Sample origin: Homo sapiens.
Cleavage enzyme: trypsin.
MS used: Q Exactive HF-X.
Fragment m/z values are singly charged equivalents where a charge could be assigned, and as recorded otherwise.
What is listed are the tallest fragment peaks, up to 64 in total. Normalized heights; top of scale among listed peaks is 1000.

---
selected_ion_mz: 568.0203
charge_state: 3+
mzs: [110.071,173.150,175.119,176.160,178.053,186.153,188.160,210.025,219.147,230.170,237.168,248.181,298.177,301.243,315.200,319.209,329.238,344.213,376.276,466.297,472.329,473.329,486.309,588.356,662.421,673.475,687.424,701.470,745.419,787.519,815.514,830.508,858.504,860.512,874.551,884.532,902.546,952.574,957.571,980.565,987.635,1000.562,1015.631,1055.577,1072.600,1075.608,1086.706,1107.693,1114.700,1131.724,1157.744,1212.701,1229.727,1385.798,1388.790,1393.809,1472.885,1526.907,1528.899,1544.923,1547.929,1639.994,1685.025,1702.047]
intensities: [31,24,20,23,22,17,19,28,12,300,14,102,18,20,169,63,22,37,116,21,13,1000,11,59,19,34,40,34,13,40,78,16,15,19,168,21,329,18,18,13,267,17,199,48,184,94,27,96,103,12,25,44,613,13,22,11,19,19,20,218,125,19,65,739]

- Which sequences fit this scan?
  [+229.1629]-NK[+229.1629]NSIVDPK[+229.1629]
Estimated confidence: very strong

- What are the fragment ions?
  376.276 y1 +K[+229.1629]
473.329 y2 +P
237.168 y2++
588.356 y3 +D
687.424 y4 +V
344.213 b1 +[+229.1629]-N
701.470 b2 +K[+229.1629]
815.514 b3 +N
902.546 b4 +S
1015.631 b5 +I
1114.700 b6 +V
1229.727 b7 +D
884.532 b4-H2O
1212.701 b7-NH3
673.475 a2
787.519 a3
874.551 a4
987.635 a5
1086.706 a6
1702.047 prec
230.170 whole tag

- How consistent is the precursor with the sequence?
  A theoretical m/z of 568.0204 puts the error at -0.2 ppm.

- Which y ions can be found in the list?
  y1, y2, y3 and y4.

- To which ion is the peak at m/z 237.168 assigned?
  What appears at m/z 237.168 is y2++, namely the last 2 residues (PK), charge 2+.